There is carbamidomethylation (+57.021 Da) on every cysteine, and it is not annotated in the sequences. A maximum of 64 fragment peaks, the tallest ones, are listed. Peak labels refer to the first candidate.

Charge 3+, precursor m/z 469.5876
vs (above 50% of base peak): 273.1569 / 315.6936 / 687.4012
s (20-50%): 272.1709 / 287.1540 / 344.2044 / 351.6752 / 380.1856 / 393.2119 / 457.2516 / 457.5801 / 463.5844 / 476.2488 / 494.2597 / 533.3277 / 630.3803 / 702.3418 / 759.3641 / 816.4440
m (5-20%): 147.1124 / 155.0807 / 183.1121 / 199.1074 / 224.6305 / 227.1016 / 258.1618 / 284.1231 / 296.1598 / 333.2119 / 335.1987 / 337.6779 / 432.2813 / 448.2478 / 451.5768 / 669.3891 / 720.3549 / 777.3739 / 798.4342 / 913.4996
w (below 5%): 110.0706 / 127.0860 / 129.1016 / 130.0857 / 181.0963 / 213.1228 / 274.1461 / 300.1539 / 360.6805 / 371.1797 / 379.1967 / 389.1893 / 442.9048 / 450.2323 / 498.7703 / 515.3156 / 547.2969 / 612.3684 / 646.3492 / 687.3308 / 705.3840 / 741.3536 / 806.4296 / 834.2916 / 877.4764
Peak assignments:
147.11 → y1 +K
333.21 → y3 +SV
432.28 → y4 +V
533.33 → y5 +T
630.38 → y6 +P
315.69 → y6^2
687.40 → y7 +G
344.20 → y7^2
816.44 → y8 +E
913.50 → y9 +P
457.25 → y9^2
296.16 → b3 +PPT
393.21 → b4 +P
494.26 → b5 +T
720.35 → b7 +PE
777.37 → b8 +G
129.10 → y1-18
130.09 → y1-17
515.32 → y5-18
258.16 → y5-18^2
612.37 → y6-18
669.39 → y7-18
335.20 → y7-18^2
798.43 → y8-18
448.25 → y9-18^2
498.77 → y10-18^2
547.30 → y11-18^2
646.35 → y13-18^2
476.25 → b5-18
702.34 → b7-18
759.36 → b8-18
463.58 → prec-18^3
127.09 → GP-28 internal
155.08 → GP internal
181.10 → PT-18 internal
199.11 → PT internal
227.10 → PE internal
284.12 → PEG internal
300.15 → TPT internal
Suggested sequence: PPTPTPEGPTVSVK [0.98]
PTMs: none
Formula: C63H103N15O21
Calculated monoisotopic mass: 1405.7453 Da
Share of listed intensity explained: 65%
Bond coverage: 10 of 13
Neutral mass: 1405.741 Da

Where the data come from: Conditions of this sample: run type: standard. Frag. method: HCD. The peptides are synthetic standards.